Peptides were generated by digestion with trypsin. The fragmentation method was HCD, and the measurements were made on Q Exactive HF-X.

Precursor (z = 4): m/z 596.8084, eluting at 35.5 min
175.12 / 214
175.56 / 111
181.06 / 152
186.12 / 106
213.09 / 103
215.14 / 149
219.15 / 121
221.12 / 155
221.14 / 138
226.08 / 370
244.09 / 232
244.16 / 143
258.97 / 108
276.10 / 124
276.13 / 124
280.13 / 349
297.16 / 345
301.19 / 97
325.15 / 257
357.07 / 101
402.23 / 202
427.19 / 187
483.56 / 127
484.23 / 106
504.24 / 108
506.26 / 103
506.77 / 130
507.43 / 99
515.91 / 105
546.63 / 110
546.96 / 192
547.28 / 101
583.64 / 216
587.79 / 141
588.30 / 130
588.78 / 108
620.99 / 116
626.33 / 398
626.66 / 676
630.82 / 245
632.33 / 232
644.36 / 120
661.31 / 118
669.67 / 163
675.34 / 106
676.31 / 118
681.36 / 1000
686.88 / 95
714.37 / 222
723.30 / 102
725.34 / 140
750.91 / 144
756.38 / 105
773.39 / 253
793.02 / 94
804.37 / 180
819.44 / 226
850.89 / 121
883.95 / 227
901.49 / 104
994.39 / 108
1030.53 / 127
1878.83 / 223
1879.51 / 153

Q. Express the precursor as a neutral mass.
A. Neutral mass = 4 × (m/z − 1.00728) = 2383.204 Da.

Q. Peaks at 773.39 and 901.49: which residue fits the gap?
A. Spacing 128.10 -> lysine (K), residue mass 128.09.

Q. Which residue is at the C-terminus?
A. That is lysine (K).

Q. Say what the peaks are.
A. 226.08 b2-H2O, 244.09 b2, 244.16 y2, 301.19 y3, 325.15 b3-H2O, 402.23 y4, 504.24 int VFQE, 506.77 y9-H2O(2+), 546.63 y14(3+), 546.96 y14(3+) 13C, 632.33 y16(3+), 644.36 y6, 681.36 y17(3+), 686.88 y12(2+), 714.37 y18(3+), 750.91 y13(2+), 756.38 y7-NH3, 773.39 y7, 819.44 y14(2+), 883.95 y15(2+), 901.49 y8, 1030.53 y9

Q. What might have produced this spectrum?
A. ENVFQEHQTLKEKELETGPK (prob. 99%)

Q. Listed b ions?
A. b2.

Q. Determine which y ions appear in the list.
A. y2, y3, y4, y6, y7, y8, y9, y12, y13, y14, y15, y16, y17 and y18.

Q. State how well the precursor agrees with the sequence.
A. The calculated m/z is 596.8078, so the error is +1.1 ppm.

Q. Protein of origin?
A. Src substrate cortactin (CTTN, Q14247), residues 60 to 79.